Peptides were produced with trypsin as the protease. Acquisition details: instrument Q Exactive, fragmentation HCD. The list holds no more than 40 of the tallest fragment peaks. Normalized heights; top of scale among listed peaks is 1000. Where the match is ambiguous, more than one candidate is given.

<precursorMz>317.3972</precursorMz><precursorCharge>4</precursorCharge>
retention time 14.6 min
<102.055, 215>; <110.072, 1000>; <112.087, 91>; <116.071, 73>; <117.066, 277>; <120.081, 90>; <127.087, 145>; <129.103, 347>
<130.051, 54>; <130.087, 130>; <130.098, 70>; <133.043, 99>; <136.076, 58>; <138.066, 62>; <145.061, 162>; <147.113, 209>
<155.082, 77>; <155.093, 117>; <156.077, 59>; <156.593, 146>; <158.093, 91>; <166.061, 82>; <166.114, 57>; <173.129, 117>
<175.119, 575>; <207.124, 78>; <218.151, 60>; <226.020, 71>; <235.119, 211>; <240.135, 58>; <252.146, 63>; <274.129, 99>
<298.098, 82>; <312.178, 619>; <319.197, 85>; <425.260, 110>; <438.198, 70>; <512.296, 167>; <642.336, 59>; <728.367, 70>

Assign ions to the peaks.
y1+ +R 175.12 | y2+ +H 312.18 | y2++ 156.59 | y3+ +I 425.26 | y4+ +S 512.30 | y6+ +SE 728.37 | b2+ +SG 145.06 | y1-NH3+ 158.09 | a2+ 117.07 | internal GP-CO 127.09 | internal GP 155.08 | internal PH-CO 207.12 | internal PH 235.12 | internal HC[Carbamidomethyl] 298.10 | immonium E 102.06 | immonium H 110.07 | immonium R-NH3 112.09 | immonium C(cam) 133.04

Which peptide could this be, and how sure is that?
SGPHC[Carbamidomethyl]SESIHR
Match confidence: confident, 99%

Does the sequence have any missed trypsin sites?
Missed sites: 0.

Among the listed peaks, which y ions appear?
y1, y2, y3, y4 and y6.